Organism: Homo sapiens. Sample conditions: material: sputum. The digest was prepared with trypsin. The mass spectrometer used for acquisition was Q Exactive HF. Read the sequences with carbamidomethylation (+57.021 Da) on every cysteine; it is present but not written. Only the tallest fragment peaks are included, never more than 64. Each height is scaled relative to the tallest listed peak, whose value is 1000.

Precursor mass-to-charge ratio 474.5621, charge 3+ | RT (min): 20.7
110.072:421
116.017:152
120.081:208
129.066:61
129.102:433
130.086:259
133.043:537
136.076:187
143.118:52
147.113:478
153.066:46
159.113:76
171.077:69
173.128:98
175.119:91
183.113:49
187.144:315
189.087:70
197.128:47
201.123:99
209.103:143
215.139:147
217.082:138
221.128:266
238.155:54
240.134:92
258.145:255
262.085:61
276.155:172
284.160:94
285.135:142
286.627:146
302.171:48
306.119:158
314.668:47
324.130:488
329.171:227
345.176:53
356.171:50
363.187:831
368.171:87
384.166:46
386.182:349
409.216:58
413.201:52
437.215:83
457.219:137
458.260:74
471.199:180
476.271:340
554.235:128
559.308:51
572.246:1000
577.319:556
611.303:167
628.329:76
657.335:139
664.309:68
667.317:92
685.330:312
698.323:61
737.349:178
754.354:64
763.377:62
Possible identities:
1. TFHADICTLSEK	0.99
Mods: only the fixed ones
Formula: C61H96N16O21S
Calculated monoisotopic mass: 1420.6657 Da
Error: -0.8 ppm
Explained intensity: 83%
Bonds covered: 9 of 11
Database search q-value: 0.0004
Protein match: Albumin (ALB, P02768)
Measured neutral mass: 1420.664 Da
Peptide ends: one end was not made by the enzyme
Stretches of unproven order: T1-H3
Peak assignments:
  572.246 b5
  363.187 y3
  577.319 y5
  133.043 imm(C(cam))
  324.130 int HAD
  147.113 y1
  129.102 y1-H2O
  110.072 imm(H)
  386.182 b3
  476.271 y4
  187.144 int TL-CO
  685.330 b6
  221.128 a2
  130.086 y1-NH3
  258.145 y2-H2O
  120.081 imm(F)
  471.199 int FHAD
  737.349 y6
  276.155 y2
  215.139 int TL
  286.627 b5 2+
  209.103 int HA
  285.135 int FH
  657.335 a6
  217.082 int SE
  457.219 b4
  554.235 b5-H2O
  201.123 int LS
  173.128 int LS-CO
  284.160 int TLS-H2O
  667.317 b6-H2O
  368.171 b3-H2O
  437.215 int HADI
  458.260 y4-H2O
  189.087 int SE-CO
  262.085 int CT
  345.176 y3-H2O
  559.308 y5-H2O
  356.171 int FHA
  183.113 int LS-H2O
  302.171 int TLS
  197.128 int TL-H2O